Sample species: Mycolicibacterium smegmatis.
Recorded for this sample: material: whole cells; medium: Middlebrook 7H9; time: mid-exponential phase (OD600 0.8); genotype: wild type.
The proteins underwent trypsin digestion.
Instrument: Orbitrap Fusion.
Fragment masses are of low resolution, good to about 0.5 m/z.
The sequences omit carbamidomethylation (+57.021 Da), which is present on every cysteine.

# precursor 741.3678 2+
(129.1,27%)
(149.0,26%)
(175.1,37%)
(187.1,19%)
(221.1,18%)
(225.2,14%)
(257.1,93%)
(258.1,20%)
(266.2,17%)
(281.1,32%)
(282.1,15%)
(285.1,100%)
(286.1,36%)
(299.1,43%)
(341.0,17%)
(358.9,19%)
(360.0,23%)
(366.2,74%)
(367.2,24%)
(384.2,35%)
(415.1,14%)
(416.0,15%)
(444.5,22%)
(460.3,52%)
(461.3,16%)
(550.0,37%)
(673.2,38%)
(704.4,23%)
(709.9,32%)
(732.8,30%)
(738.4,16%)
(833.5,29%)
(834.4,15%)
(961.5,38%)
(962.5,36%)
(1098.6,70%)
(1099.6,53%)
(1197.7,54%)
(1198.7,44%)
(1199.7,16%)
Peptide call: HFVHKEEDVWR (99%)
PTMs: none
Molecular formula: C68H96N20O18
Calculated monoisotopic mass: 1480.7211 Da
Mass error: -0.1 ppm
Intensity explained: 62%
Cleavages seen: 8 of 10
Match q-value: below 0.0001
Protein match: Uncharacterized protein (MSMEI_1229, I7F7Z3)
Location: 172-182
Measured neutral mass: 1480.721 Da
Fragment matches: 175.1 (y1) | 257.1 (a2) | 285.1 (b2) | 366.2 (b3-H2O) | 367.2 (b3-H2O isotope) | 384.2 (b3) | 460.3 (y3) | 461.3 (y3 isotope) | 550.0 (y8^2) | 673.2 (y10^2) | 704.4 (y5) | 833.5 (y6) | 834.4 (y6 isotope) | 961.5 (y7) | 1098.6 (y8) | 1099.6 (y8 isotope) | 1197.7 (y9) | 1198.7 (y9 isotope)